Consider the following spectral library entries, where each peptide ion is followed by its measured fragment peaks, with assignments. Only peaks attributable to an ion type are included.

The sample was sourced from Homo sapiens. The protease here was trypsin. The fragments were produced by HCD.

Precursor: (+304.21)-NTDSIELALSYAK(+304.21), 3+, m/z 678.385
136.076	29	Imm-Y
157.133	7	internal LA-CO
185.128	6	internal LA
201.123	7	internal SI
215.139	6	internal IE-CO
243.134	13	internal IE
305.215	13	intact tag
419.260	7	b1
451.322	52	y1
522.359	64	y2
635.333	24	b3
685.422	30	y3
704.355	40	b4-H2O
722.365	71	b4
772.454	32	y4
807.455	6	a5
817.439	7	b5-H2O
835.449	38	b5
885.539	8	y5
936.498	6	a6
964.491	100	b6
1077.575	10	b7
1078.579	11	b7 iso1
1148.613	7	b8
1149.616	9	b8 iso1
Estimated confidence: 99%